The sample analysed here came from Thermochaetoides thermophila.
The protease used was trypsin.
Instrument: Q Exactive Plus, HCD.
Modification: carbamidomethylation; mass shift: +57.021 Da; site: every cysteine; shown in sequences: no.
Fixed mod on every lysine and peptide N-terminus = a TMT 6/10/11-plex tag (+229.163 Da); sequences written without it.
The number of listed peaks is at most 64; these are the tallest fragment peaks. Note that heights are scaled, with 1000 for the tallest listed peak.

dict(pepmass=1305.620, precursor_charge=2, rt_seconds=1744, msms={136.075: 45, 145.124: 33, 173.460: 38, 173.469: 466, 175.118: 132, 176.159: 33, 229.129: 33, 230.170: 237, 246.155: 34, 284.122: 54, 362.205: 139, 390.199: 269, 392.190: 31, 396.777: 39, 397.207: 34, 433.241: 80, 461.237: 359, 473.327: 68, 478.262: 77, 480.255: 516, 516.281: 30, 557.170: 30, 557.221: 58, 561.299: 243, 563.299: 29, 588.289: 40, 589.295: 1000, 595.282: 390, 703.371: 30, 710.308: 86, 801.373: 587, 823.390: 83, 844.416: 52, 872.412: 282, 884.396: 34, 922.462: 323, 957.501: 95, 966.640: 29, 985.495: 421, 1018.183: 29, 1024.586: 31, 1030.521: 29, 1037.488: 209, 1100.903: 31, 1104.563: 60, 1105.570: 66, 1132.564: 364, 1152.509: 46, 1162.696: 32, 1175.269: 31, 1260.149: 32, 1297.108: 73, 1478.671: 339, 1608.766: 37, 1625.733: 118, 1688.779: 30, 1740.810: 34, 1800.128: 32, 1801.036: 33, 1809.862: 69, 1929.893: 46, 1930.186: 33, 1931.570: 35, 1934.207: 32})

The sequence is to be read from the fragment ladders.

Precursor record: m/z 1305.620 | charge 2+ | neutral mass 2609.225 Da.

y series | from C-terminus | start H2O + H+ (19.018):
y1 175.118: +156.100 = R
y2 246.155: +71.037 = A
y4 480.255: +234.100 = maybe A + Y, or F + S, or H + P; order not shown
y5 595.282: +115.027 = D
y6 710.308: +115.026 = D
y7 823.390: +113.082 = L/I
y8 922.462: +99.072 = V
y9 1037.488: +115.026 = D
y10 1152.509: +115.021 = D
y 1478.671: +326.162 = a gap that this step does not resolve
y 1625.733: +147.062 = F
y 1809.862: +184.129 = maybe A + L/I; order not shown
From the last y ion to the intact peptide (MH+): 800.37 = a gap that this step does not resolve

b series read N-terminus first; origin at a proton (1.007):
b1 390.199: +389.192 = C(+57.02) with the terminal +229.16
b2 461.237: +71.038 = A
b3 589.295: +128.058 = Q
b5 801.373: +212.078 = maybe D + P; order not shown
b6 872.412: +71.039 = A
b7 985.495: +113.083 = L/I
b8 1132.564: +147.069 = F
b 1688.779: +556.215 = a gap that this step does not resolve

Result: CAQ[212.078 Da]ALF[326.162 Da]DDVLDD[234.100 Da]AR, incomplete where a mass is shown. Each L may be isoleucine.

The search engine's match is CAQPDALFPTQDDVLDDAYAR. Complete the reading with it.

- PD: calculated 212.080, observed 212.078
- PTQ: calculated 326.159, observed 326.162
- AY: calculated 234.100, observed 234.100
The peptide's calculated mass is 2609.227 Da.

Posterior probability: 99%
Annotation:
| m/z | ion |
|---|---|
| 175.12 | y1 |
| 246.16 | y2 |
| 480.26 | y4 |
| 595.28 | y5 |
| 710.31 | y6 |
| 823.39 | y7 |
| 922.46 | y8 |
| 1037.49 | y9 |
| 1152.51 | y10 |
| 1478.67 | y13 |
| 1625.73 | y14 |
| 1809.86 | y16 |
| 390.20 | b1 |
| 461.24 | b2 |
| 589.30 | b3 |
| 801.37 | b5 |
| 872.41 | b6 |
| 985.50 | b7 |
| 1132.56 | b8 |
| 1688.78 | b13 |
| 229.13 | y2-NH3 |
| 392.19 | y3-NH3 |
| 362.21 | a1 |
| 433.24 | a2 |
| 561.30 | a3 |
| 844.42 | a6 |
| 957.50 | a7 |
| 1104.56 | a8 |
| 1297.11 | precursor-NH3 2+ |
| 284.12 | PDA internal |
| 397.21 | PDAL internal |
| 557.22 | PTQDD internal |
| 136.08 | imm Y |
| 230.17 | whole tag |
| 1105.57 | a8 iso1 |